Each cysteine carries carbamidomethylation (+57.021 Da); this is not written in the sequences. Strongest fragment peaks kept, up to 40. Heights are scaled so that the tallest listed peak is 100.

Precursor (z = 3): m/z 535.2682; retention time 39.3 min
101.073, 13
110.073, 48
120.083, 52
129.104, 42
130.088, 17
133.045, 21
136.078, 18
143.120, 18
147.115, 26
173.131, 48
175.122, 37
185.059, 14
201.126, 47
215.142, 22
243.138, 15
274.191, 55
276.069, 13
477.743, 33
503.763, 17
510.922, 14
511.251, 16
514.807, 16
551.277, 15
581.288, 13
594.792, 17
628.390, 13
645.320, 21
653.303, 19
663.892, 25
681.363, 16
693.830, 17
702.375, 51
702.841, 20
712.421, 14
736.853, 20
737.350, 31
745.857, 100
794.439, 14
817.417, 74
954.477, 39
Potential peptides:
1. ISNTSFHN[Deamidated]GEIEVR [99%]
Modifications: deamidation on N8
Theoretical neutral mass: 1602.7638 Da
Protein: 3-keto-disaccharide hydrolase domain-containing protein (CNY62_00800, A0A291KJ21)
Position in protein: 40-53
Protein's organism: Brochothrix thermosphacta
Explained peaks: 110.073 [imm(H)]; 120.083 [imm(F)]; 173.131 [a2]; 175.122 [y1]; 201.126 [b2]; 215.142 [int EI-CO]; 243.138 [int EI]; 274.191 [y2]; 477.743 [y8 2+]; 551.277 [y9 2+]; 594.792 [y10 2+]; 645.320 [y11 2+]; 693.830 [y12-NH3 2+]; 736.853 [y13-H2O 2+]; 737.350 [y13-NH3 2+]; 745.857 [y13 2+]; 817.417 [y7]; 954.477 [y8]

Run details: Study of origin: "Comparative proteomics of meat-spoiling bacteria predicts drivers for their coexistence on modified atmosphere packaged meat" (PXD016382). Sample details: material: bacterial cells; medium: meat simulation medium; time: exponential growth phase. Proteolytic enzyme: trypsin. MS instrument: Q Exactive HF-X | fragmentation: HCD.